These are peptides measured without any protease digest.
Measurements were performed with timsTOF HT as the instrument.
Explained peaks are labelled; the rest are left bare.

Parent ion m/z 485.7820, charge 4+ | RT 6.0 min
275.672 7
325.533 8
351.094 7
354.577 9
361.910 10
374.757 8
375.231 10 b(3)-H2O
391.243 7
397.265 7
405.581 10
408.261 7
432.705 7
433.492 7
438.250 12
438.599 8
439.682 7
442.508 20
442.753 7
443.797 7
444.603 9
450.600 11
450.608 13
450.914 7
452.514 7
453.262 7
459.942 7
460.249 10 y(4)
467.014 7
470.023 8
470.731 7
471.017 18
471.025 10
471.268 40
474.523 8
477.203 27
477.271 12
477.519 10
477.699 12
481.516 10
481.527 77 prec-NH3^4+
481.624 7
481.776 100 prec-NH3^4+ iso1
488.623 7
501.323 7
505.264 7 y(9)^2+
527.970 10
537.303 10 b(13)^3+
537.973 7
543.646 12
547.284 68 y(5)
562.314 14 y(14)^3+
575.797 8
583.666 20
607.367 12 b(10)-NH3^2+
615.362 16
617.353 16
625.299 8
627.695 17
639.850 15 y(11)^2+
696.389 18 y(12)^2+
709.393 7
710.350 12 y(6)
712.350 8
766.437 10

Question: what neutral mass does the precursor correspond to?
Applying (m/z − 1.00728) × 4 yields 1939.099 Da.

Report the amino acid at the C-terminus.
G = glycine.

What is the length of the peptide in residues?
16 residues.

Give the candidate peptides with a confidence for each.
#1 RVHRLLRKGNYSERVG	confident

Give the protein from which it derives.
Histone H2A type 1-B (H2ac4, C0HKE1), residues 30 to 45 (shared; other genes: 4).

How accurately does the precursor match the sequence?
With a calculated m/z of 485.7817, the error comes to +0.6 ppm.

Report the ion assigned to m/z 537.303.
m/z 537.303 = b(13)^3+; the first 13 residues (RVHRLLRKGNYSE), charge 3+.